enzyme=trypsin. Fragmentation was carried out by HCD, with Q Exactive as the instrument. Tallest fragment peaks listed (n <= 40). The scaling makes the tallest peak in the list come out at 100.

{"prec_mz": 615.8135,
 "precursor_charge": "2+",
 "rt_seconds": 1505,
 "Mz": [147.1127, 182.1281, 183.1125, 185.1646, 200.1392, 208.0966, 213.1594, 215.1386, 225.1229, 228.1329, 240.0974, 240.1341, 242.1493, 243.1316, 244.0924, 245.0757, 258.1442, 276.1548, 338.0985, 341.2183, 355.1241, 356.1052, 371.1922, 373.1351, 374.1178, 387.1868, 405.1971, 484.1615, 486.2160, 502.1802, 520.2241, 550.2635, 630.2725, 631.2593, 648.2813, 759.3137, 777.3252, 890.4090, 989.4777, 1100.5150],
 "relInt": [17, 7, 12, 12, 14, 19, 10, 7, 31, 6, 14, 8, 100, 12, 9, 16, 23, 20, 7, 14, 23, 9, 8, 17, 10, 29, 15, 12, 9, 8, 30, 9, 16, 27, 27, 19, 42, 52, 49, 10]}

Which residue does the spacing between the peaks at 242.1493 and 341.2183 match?
Difference 99.0690, in line with valine (V) (residue mass 99.0684).

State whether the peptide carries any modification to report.
No, none to report.

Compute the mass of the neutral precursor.
1229.612 Da, obtained as 2 × (m/z − 1.00728).

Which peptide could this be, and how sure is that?
IQVLEQDEEK
Est. probability: 99%
Other candidates: -

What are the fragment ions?
147.1127: y1; 185.1646: internal VL-CO; 200.1392: internal QV-CO; 213.1594: internal VL; 215.1386: internal LE-CO; 225.1229: b2-NH3; 228.1329: internal QV; 242.1493: b2; 243.1316: internal LE; 244.0924: internal QD; 245.0757: internal DE; 258.1442: y2-H2O; 276.1548: y2; 341.2183: b3; 355.1241: internal EQD-H2O; 371.1922: internal LEQ; 373.1351: internal EQD; 374.1178: internal DEE; 387.1868: y3-H2O; 405.1971: y3; 486.2160: internal LEQD; 502.1802: internal EQDE; 520.2241: y4; 550.2635: y9-H2O++; 630.2725: y5-H2O; 631.2593: y5-NH3; 648.2813: y5; 759.3137: y6-H2O; 777.3252: y6; 890.4090: y7; 989.4777: y8; 1100.5150: y9-NH3

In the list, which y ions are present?
y1, y2, y3, y4, y5, y6, y7 and y8.

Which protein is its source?
40S ribosomal protein S19 (MMYC01_208147, A0A175VTZ4), residues 111 to 120.